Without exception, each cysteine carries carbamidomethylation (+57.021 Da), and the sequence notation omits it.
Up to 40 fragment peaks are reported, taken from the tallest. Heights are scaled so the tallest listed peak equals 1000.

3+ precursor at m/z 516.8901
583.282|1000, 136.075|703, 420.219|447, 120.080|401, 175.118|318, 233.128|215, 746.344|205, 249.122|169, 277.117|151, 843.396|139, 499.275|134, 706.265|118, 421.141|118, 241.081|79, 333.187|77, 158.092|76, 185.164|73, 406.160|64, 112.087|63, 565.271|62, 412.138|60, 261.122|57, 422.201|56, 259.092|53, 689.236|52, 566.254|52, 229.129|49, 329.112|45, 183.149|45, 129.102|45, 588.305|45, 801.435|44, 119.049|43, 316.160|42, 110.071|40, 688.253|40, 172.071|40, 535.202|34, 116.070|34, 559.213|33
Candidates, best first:
1. FEEEGNPYYSSAR: 99%
Chemical formula: C68H93N17O25
Theoretical neutral mass: 1547.6529 Da
Mass error: -2.8 ppm
Matched intensity: 86%
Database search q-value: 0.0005
Organism: Mus musculus
Observed mass: 1547.648 Da
Fragment annotation:
- 112.087: Imm-R-NH3
- 120.080: Imm-F
- 136.075: Imm-Y
- 158.092: y1-NH3
- 172.071: int GN
- 175.118: y1
- 229.129: y2-NH3
- 233.128: int PY-CO
- 241.081: int EE-H2O
- 249.122: a2
- 259.092: int EE
- 261.122: int PY
- 277.117: b2
- 316.160: y3-NH3
- 333.187: y3
- 406.160: b3
- 420.219: y4
- 422.201: y7++
- 535.202: b4
- 565.271: y5-H2O
- 566.254: y5-NH3
- 583.282: y5
- 688.253: b6-H2O
- 689.236: b6-NH3
- 706.265: b6
- 746.344: y6
- 843.396: y7

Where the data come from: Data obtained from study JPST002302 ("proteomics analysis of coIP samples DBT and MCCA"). The biological source of the sample is Mus musculus. Conditions of this sample: genotype: wild type; treatment: anti-MCCA antibody pull-down. The peptides result from digestion with trypsin. Instrument: Q Exactive (fragmentation by HCD).